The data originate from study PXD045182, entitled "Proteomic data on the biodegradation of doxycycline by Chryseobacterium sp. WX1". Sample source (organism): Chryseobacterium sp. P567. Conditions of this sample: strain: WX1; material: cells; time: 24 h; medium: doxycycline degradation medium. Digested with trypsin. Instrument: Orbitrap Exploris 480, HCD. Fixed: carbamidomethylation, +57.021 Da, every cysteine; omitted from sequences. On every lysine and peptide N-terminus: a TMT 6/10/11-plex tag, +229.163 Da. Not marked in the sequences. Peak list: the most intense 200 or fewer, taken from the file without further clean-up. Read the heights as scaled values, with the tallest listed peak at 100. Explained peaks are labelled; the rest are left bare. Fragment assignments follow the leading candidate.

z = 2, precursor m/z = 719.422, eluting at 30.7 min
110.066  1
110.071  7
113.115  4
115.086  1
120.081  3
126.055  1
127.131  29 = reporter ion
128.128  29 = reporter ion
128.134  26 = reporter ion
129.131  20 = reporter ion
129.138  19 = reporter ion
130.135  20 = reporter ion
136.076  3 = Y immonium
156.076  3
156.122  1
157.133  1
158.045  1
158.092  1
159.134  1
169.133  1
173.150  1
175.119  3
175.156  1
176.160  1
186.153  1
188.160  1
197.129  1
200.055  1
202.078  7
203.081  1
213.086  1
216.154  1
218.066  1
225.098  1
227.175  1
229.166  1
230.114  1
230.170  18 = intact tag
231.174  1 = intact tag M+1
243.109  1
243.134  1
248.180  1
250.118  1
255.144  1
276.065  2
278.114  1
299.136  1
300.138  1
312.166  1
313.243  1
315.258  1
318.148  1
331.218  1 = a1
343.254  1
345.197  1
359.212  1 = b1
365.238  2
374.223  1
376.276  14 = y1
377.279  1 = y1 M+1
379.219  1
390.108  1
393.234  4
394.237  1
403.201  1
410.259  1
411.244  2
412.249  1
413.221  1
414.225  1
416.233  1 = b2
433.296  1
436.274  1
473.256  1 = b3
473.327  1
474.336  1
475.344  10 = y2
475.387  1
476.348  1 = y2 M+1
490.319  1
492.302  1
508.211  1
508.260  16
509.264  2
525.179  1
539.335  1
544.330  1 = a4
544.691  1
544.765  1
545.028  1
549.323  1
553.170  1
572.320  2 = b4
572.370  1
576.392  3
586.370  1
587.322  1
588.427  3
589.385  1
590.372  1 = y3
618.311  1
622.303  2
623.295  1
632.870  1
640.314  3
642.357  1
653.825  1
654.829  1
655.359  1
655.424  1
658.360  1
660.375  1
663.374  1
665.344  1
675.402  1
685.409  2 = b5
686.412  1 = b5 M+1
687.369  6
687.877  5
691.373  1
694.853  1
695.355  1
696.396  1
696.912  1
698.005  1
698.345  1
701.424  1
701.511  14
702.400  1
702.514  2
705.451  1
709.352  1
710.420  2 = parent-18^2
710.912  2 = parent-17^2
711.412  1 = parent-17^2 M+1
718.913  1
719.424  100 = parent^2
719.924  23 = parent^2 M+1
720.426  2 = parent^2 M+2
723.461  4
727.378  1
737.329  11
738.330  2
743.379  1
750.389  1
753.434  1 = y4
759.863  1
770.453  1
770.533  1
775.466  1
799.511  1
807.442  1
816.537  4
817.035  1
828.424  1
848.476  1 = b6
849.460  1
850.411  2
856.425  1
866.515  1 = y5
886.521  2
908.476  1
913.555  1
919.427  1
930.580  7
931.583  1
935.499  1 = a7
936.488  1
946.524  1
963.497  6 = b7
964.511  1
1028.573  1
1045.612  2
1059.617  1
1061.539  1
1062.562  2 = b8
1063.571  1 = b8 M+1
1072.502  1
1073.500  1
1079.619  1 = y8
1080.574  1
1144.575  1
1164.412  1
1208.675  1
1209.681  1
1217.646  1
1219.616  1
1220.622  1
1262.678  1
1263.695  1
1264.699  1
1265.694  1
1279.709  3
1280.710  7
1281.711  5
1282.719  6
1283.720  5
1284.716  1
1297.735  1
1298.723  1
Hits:
  EGGVLYDVK	99%
Modifications: only the fixed ones
Theoretical neutral mass: 1436.8281 Da
Bonds covered: 8 of 8
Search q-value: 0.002
Neutral mass: 1436.829 Da
Residues whose order the peaks leave open: none